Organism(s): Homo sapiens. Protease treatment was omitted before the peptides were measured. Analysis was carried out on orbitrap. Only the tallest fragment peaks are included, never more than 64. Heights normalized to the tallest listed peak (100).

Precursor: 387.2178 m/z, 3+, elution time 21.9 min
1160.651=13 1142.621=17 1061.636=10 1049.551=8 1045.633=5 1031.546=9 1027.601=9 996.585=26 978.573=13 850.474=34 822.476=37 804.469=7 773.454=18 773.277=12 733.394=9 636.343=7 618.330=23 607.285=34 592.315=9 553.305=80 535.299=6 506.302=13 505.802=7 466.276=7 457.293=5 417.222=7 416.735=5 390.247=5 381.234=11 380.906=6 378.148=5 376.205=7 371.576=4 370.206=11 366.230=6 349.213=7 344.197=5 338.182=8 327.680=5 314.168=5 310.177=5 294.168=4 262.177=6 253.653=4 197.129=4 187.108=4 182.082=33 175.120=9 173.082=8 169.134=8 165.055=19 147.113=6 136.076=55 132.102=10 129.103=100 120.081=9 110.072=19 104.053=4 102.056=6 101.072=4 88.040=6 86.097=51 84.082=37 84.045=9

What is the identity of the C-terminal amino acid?
The residue is tyrosine (Y).

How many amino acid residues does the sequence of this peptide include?
9 residues in total.

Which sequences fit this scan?
- HRMKTPVKY, probability 0.99

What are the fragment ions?
y1 (182.08), y2 (310.18), y4 (506.30), y4^2 (253.65), b2 (294.17), b4 (553.31), b5^2 (327.68), b6^2 (376.21), b7 (850.47), b8 (978.57), b4-18 (535.30), b5-18 (636.34), b6-18 (733.39), b7-18^2 (416.74), a7 (822.48), imm K-17 (84.08), imm M (104.05), imm H (110.07), imm Y (136.08)

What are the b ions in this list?
b2, b4, b5, b6, b7 and b8.